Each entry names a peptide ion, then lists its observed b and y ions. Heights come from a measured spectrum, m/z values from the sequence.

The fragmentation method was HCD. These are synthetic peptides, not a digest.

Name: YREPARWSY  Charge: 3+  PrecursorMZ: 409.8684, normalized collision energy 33
  182.081 : 89 <y1>
  269.113 : 11 <y2>
  273.637 : 7 <b4(2+)>
  320.172 : 34 <b2>
  387.206 : 100 <b6(2+)>
  390.195 : 4 <y6(2+)>
  449.214 : 43 <b3>
  480.246 : 15 <b7(2+)>
  523.762 : 46 <b8(2+)>
  532.767 : 10 <y8(2+)>
  546.267 : 6 <b4>
  611.294 : 25 <y4>
  617.304 : 17 <b5>
  682.331 : 18 <y5>
  779.383 : 5 <y6>

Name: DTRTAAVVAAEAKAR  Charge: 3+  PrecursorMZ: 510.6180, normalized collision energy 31
  175.119 : 18 <y1>
  217.082 : 2 <b2>
  223.148 : 6 <y4(2+)>
  246.156 : 7 <y2>
  287.669 : 6 <y5(2+)>
  308.656 : 6 <b6(2+)>
  323.188 : 25 <y6(2+)>
  358.190 : 16 <b7(2+)>
  358.706 : 37 <y7(2+)>
  374.251 : 14 <y3>
  407.725 : 28 <b8(2+)>
  408.240 : 24 <y8(2+)>
  443.243 : 23 <b9(2+)>
  445.288 : 40 <y4>
  457.775 : 2 <y9(2+)>
  478.762 : 6 <b10(2+)>
  545.268 : 4 <b5>
  574.331 : 45 <y5>
  579.336 : 2 <y12(2+)>
  616.305 : 45 <b6>
  645.368 : 65 <y6>
  715.373 : 100 <b7>
  716.405 : 92 <y7>
  814.442 : 33 <b8>
  815.473 : 24 <y8>
  885.479 : 12 <b9>
  956.516 : 4 <b10>
  1085.559 : 1 <b11>

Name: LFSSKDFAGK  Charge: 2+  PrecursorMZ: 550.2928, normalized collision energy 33
  147.113 : 21 <y1>
  204.134 : 17 <y2>
  261.160 : 21 <b2>
  275.171 : 10 <y3>
  333.184 : 3 <y6(2+)>
  348.192 : 3 <b3>
  376.701 : 3 <y7(2+)>
  413.211 : 3 <b7(2+)>
  420.217 : 27 <y8(2+)>
  422.240 : 22 <y4>
  493.751 : 39 <y9(2+)>
  537.267 : 22 <y5>
  665.362 : 13 <y6>
  678.346 : 3 <b6>
  752.394 : 23 <y7>
  825.414 : 1 <b7>
  839.426 : 100 <y8>
  896.451 : 3 <b8>
  953.473 : 2 <b9>
  986.494 : 21 <y9>

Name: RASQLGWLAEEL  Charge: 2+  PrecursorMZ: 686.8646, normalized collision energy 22
  132.102 : 13 <y1>
  261.145 : 48 <y2>
  315.178 : 5 <b3>
  390.187 : 29 <y3>
  400.214 : 9 <b7(2+)>
  456.756 : 30 <b8(2+)>
  461.224 : 34 <y4>
  492.275 : 41 <b9(2+)>
  556.320 : 32 <b5>
  556.796 : 62 <b10(2+)>
  574.308 : 38 <y5>
  613.342 : 15 <b6>
  621.317 : 100 <b11(2+)>
  760.388 : 5 <y6>
  799.421 : 78 <b7>
  817.409 : 6 <y7>
  912.505 : 86 <b8>
  930.493 : 7 <y8>
  983.542 : 63 <b9>
  1112.585 : 67 <b10>
  1241.627 : 12 <b11>

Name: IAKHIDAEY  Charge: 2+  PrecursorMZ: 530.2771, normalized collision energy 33
  182.081 : 100 <y1>
  185.128 : 14 <b2>
  311.124 : 5 <y2>
  313.223 : 3 <b3>
  339.700 : 20 <b6(2+)>
  375.219 : 15 <b7(2+)>
  382.161 : 1 <y3>
  438.217 : 3 <y7(2+)>
  439.740 : 26 <b8(2+)>
  450.282 : 17 <b4>
  473.735 : 6 <y8(2+)>
  563.366 : 18 <b5>
  678.393 : 16 <b6>
  749.430 : 20 <b7>
  875.426 : 10 <y7>
  878.473 : 25 <b8>
  946.463 : 13 <y8>

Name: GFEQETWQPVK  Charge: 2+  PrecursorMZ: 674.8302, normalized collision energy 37
  147.113 : 31 <y1>
  205.097 : 27 <b2>
  246.181 : 11 <y2>
  334.140 : 7 <b3>
  343.234 : 100 <y3>
  462.198 : 1 <b4>
  471.293 : 8 <y4>
  657.372 : 10 <y5>
  758.420 : 18 <y6>
  887.462 : 18 <y7>
  1015.521 : 7 <y8>
  1144.563 : 5 <y9>

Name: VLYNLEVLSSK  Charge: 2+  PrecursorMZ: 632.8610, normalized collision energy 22
  147.113 : 2 <y1>
  213.160 : 100 <b2>
  234.145 : 7 <y2>
  321.177 : 26 <y3>
  376.223 : 12 <b3>
  434.261 : 12 <y4>
  445.253 : 3 <y8(2+)>
  490.266 : 7 <b4>
  526.785 : 40 <y9(2+)>
  533.329 : 11 <y5>
  583.327 : 11 <y10(2+)>
  603.350 : 7 <b5>
  662.372 : 25 <y6>
  732.393 : 3 <b6>
  775.456 : 12 <y7>
  831.461 : 2 <b7>
  889.499 : 23 <y8>
  944.545 : 3 <b8>
  1052.562 : 71 <y9>
  1165.646 : 5 <y10>

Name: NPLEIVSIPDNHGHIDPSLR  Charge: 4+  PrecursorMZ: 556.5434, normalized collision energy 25
  212.103 : 1 <b2>
  325.187 : 3 <b3>
  382.532 : 1 <y10(3+)>
  453.225 : 44 <y12(3+)>
  454.230 : 6 <b4>
  472.288 : 17 <y4>
  490.920 : 3 <y13(3+)>
  552.953 : 4 <y15(3+)>
  567.314 : 8 <b5>
  573.294 : 4 <y10(2+)>
  584.629 : 1 <b16(3+)>
  587.315 : 2 <y5>
  630.808 : 4 <y11(2+)>
  666.382 : 8 <b6>
  679.334 : 100 <y12(2+)>
  700.399 : 1 <y6>
  735.876 : 3 <y13(2+)>
  753.414 : 11 <b7>
  779.392 : 10 <y14(2+)>
  828.926 : 3 <y15(2+)>
  894.479 : 1 <y8>

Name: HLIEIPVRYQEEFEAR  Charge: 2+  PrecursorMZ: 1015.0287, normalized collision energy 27
  175.119 : 23 <y1>
  246.156 : 70 <y2>
  251.150 : 27 <b2>
  493.277 : 27 <b4>
  522.267 : 28 <y4>
  606.361 : 34 <b5>
  651.310 : 27 <y5>
  768.894 : 100 <y12(2+)>
  889.957 : 11 <y14(2+)>
  892.454 : 14 <b14(2+)>
  1071.474 : 14 <y8>
  1378.748 : 22 <b11>
  1423.696 : 14 <y11>
  1507.790 : 25 <b12>
  1783.901 : 51 <b14>
  1854.938 : 18 <b15>

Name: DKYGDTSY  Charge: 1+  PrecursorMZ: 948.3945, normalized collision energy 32
  244.129 : 63 <b2>
  407.193 : 86 <b3>
  464.214 : 43 <b4>
  579.241 : 100 <b5>
  680.289 : 51 <b6>
  705.273 : 58 <y6>
  767.321 : 46 <b7>